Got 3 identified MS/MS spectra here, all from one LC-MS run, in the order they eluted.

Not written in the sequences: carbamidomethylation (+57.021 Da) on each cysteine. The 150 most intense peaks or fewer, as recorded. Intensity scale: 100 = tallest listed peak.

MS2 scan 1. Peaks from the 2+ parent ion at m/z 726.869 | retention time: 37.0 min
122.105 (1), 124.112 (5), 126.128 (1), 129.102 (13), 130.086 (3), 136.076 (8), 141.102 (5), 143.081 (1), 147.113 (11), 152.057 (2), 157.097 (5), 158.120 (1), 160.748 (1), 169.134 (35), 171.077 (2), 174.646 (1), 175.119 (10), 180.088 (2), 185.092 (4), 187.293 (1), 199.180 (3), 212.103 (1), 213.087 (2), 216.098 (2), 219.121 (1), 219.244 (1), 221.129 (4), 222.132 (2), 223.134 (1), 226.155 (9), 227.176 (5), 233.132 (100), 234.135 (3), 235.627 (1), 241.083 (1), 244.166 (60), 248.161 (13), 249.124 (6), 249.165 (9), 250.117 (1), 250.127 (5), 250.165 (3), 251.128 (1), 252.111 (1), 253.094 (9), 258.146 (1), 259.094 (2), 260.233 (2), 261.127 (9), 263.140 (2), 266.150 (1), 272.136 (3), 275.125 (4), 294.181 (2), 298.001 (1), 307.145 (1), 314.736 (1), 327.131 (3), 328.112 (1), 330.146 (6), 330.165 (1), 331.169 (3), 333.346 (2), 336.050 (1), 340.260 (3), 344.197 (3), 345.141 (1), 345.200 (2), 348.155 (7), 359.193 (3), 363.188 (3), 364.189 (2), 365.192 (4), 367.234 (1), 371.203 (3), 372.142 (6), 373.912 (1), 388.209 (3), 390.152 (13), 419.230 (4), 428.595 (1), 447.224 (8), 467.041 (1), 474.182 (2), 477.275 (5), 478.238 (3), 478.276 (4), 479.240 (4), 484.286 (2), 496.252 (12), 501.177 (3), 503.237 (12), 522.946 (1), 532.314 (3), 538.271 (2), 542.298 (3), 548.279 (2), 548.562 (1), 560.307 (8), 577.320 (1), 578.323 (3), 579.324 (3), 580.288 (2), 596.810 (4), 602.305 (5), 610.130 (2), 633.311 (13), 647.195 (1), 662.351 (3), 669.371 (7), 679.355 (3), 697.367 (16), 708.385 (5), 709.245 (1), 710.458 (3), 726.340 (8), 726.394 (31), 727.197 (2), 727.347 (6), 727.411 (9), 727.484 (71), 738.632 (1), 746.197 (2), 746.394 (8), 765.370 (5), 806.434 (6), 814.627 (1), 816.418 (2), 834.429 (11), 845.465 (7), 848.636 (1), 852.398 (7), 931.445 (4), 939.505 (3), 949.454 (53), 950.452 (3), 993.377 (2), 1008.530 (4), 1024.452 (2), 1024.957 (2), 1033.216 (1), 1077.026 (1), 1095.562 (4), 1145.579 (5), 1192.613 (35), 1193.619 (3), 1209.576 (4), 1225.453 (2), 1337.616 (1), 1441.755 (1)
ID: M[+15.9949]IPSYVLHHDPK, 0.99
Theoretical neutral mass: 1451.7231 Da | Protein: Cytochrome P450 3A7 (CYP3A7, P24462) | Measured neutral mass: 1451.723 Da
Fragment matches: 129.102: y1-18; 130.086: y1-17; 136.076: imm. Y; 147.113: y1; 157.097: int(PS-28); 185.092: int(PS); 213.087: int(DP); 226.155: y2-18; 233.132: a2; 234.135: a2 iso1; 244.166: y2; 253.094: int(HD); 261.127: b2; 263.140: int(YV); 275.125: int(HH); 294.181: b3-64; 330.146: int(PSY-18); 348.155: int(PSY); 359.193: y3; 365.192: y6-17^2; 388.209: int(LHH); 390.152: int(HHD); 447.224: int(PSYV); 478.238: y4-18; 496.252: y4; 503.237: int(LHHD); 548.279: y9^2; 560.307: int(PSYVL); 596.810: y10^2; 633.311: y5; 697.367: int(PSYVLH); 746.394: y6; 845.465: y7; 1008.530: y8; 1095.562: y9; 1145.579: b10-64; 1192.613: y10; 1193.619: y10 iso1; 1209.576: b10

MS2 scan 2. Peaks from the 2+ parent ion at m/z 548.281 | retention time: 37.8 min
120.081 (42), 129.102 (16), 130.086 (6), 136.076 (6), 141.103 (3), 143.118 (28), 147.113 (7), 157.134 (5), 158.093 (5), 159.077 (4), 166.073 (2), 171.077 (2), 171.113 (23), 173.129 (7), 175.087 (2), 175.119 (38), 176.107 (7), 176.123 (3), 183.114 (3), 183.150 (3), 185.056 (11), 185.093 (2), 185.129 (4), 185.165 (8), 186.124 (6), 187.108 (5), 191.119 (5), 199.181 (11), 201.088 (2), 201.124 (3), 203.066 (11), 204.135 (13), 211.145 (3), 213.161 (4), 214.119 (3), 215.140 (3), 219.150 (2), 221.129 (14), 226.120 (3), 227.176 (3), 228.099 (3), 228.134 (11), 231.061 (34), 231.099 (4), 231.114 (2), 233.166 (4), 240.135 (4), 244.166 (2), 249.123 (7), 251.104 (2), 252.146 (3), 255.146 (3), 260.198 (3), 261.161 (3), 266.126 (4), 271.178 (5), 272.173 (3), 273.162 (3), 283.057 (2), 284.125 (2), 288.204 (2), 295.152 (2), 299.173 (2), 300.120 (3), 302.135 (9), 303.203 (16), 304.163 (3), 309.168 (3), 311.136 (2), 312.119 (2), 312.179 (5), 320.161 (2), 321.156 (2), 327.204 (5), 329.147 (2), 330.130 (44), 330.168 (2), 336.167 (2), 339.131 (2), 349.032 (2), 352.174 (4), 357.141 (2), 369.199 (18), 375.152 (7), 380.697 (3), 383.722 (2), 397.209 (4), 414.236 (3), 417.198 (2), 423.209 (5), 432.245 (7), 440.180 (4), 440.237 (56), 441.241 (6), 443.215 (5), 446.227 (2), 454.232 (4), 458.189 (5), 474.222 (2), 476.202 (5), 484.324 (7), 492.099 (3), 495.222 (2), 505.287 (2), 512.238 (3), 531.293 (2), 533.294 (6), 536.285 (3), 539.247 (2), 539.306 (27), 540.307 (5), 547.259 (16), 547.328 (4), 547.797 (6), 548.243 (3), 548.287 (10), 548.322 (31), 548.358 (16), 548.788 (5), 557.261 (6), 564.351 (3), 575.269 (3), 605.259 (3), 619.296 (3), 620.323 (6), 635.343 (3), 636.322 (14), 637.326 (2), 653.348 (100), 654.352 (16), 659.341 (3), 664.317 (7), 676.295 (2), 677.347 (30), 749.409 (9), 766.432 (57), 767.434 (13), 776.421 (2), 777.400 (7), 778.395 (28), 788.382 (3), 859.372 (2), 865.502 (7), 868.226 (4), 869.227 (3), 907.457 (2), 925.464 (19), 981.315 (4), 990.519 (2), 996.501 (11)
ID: DDVINVAGHR, 0.99
Theoretical neutral mass: 1094.5469 Da | Protein: Acyl-CoA synthetase short-chain family member 3, mitochondrial (ACSS3, Q9H6R3) | Measured neutral mass: 1094.547 Da
Fragment matches: 143.118: int(VA-28); 158.093: y1-17; 171.113: int(VA); 175.119: y1; 176.123: y1 iso1; 185.165: int(VI-28); 186.124: int(NV-28); 203.066: a2; 213.161: int(VI); 214.119: int(NV); 228.134: int(IN); 231.061: b2; 266.126: int(AGH); 295.152: y2-17; 302.135: a3; 312.119: b3-18; 312.179: y2; 327.204: int(VIN); 330.130: b3; 352.174: y3-17; 369.199: y3; 383.722: y7^2; 423.209: y4-17; 440.237: y4; 441.241: y4 iso1; 443.215: b4; 539.247: b5-18; 539.306: y5; 540.307: y5 iso1; 557.261: b5; 636.322: y6-17; 637.326: y6-17 iso1; 653.348: y6; 654.352: y6 iso1; 749.409: y7-17; 766.432: y7; 767.434: y7 iso1; 865.502: y8

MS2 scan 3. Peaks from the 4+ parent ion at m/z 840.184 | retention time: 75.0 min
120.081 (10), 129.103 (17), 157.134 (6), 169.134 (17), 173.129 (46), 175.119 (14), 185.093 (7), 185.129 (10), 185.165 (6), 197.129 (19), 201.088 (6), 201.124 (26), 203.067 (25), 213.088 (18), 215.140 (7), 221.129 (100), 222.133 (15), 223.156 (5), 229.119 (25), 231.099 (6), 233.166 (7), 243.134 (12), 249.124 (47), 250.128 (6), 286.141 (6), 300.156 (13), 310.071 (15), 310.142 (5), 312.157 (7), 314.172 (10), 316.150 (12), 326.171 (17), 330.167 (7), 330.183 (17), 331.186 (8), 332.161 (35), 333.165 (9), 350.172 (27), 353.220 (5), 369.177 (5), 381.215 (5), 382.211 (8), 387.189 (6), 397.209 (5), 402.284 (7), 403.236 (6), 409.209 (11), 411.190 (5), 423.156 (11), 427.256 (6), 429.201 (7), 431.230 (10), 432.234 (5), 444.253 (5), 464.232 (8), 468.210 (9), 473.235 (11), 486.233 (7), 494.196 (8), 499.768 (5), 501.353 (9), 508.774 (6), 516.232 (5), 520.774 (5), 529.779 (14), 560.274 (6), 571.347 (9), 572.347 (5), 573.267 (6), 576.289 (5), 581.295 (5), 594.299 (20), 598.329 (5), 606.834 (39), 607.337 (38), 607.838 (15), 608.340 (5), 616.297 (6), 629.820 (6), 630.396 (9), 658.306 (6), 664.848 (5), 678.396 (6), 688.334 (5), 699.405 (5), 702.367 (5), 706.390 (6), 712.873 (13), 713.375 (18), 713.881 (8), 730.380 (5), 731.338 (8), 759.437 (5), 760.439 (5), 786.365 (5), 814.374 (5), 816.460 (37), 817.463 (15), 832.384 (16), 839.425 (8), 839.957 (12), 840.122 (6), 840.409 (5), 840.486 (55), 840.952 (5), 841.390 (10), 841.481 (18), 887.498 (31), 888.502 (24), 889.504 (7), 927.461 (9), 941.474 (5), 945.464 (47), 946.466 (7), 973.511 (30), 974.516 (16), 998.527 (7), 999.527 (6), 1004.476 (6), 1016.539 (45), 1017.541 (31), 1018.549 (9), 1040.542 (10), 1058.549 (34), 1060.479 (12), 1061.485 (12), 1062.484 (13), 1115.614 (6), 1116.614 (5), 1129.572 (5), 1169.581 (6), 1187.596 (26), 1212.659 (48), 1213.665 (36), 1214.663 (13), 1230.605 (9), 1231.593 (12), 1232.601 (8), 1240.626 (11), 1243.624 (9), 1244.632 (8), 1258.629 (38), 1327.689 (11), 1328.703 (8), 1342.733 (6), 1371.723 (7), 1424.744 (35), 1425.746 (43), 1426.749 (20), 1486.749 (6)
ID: TFTVEGAGLTEEQKTVEIPDPVEAGEEVKVR, 0.90
Theoretical neutral mass: 3356.6987 Da | Protein: Protein-glutamine gamma-glutamyltransferase 2 (TGM2, P21980) | Measured neutral mass: 3356.707 Da
Fragment matches: 120.081: imm. F; 175.119: y1; 221.129: a2; 222.133: a2 iso1; 249.124: b2; 250.128: b2 iso1; 286.141: int(VEG); 300.156: int(VEA); 310.142: int(PDP); 312.157: int(DPV); 326.171: int(IPD); 330.167: int(TVE); 332.161: b3-18; 333.165: b3-18 iso1; 350.172: b3; 387.189: int(TVEG); 397.209: int(PVEA); 402.284: y3; 409.209: int(PDPV); 431.230: b4-18; 432.234: b4-18 iso1; 444.253: y8^2; 499.768: y9-18^2; 501.353: y4; 508.774: y9^2; 560.274: b5-18; 606.834: y11^2; 607.337: y11^2 iso1; 607.838: y11^2 iso2; 608.340: y11^2 iso3; 630.396: y5; 688.334: b7-18; 712.873: y13^2; 713.375: y13^2 iso1; 713.881: y13^2 iso2; 759.437: y6; 760.439: y6 iso1; 816.460: y7; 817.463: y7 iso1; 887.498: y8; 888.502: y8 iso1; 889.504: y8 iso2; 998.527: y9-18; 999.527: y9-18 iso1; 1016.539: y9; 1017.541: y9 iso1; 1018.549: y9 iso2; 1115.614: y10; 1116.614: y10 iso1; 1212.659: y11; 1213.665: y11 iso1; 1214.663: y11 iso2; 1327.689: y12; 1328.703: y12 iso1; 1424.744: y13; 1425.746: y13 iso1; 1426.749: y13 iso2

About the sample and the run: Derived from Homo sapiens. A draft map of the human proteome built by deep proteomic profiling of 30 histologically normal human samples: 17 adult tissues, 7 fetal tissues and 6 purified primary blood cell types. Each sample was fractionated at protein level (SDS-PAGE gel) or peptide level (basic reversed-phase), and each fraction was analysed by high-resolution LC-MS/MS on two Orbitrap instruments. Conditions of this sample: clinical group: histologically normal; time: fetal; material: liver; extract: basic reversed-phase peptide fractionation; method: basic reversed-phase fractionation, LTQ Orbitrap Elite; fraction: 15. Fragmentation used: HCD.